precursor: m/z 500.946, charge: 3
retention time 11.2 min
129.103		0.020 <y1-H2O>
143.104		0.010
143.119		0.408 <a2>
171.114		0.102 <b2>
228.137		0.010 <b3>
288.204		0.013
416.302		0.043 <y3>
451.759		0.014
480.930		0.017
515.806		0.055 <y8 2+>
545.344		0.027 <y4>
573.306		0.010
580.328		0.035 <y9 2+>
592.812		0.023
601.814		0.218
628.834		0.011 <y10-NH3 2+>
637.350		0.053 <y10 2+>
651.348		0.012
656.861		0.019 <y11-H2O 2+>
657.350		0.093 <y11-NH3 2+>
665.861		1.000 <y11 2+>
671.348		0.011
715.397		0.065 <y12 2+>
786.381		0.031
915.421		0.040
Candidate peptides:
- AVGNETRLDEIRK	0.99
Modifications: none
Monoisotopic mass: 1499.8056 Da
Bond coverage: 7 of 12
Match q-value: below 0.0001
From protein: Serine hydroxymethyltransferase (glyA, A0A4P6HII6)
Residues: 386-398

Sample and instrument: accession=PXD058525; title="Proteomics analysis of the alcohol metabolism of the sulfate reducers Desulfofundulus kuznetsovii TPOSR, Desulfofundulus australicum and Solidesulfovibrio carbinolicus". Sample conditions: material: cells; genotype: wild type; treatment: electron donor: ethanol; dose: 20 mM; medium: sulfate basal medium with cobalt and vitamin B12; time: mid-exponential phase. The digest was prepared with trypsin. Acquisition details: instrument Orbitrap Exploris 480, fragmentation HCD.